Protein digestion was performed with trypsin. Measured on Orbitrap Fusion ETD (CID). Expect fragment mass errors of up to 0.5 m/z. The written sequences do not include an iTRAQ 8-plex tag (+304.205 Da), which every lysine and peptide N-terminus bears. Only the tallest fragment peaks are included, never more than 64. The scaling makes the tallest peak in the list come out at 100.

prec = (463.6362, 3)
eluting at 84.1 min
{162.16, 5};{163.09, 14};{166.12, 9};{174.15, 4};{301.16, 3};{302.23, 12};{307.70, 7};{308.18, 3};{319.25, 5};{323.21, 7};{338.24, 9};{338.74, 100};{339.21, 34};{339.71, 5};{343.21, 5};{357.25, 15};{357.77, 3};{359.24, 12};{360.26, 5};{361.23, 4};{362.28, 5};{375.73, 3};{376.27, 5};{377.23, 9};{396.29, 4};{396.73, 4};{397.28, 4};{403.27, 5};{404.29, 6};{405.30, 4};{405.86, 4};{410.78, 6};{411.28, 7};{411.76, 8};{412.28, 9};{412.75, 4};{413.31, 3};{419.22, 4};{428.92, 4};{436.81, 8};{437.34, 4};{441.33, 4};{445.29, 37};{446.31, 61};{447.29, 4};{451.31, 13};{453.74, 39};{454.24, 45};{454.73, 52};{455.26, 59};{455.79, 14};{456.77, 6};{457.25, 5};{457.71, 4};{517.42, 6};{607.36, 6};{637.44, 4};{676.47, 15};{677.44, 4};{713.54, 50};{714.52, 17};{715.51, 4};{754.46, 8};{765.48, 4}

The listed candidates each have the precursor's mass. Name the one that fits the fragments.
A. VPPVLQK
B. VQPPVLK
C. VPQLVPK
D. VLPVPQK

D. The b and y ion matches total 4 for A, 3 for B, 3 for C and 7 for D.

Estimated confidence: 0.90
Identified fragments: [(338.74, "y3^2"), (357.25, "b4^2"), (376.27, "a1"), (404.29, "b1"), (436.81, "y5^2"), (451.31, "y1"), (517.42, "b2"), (676.47, "y3"), (677.44, "y3 isotope"), (713.54, "b4"), (714.52, "b4 isotope")]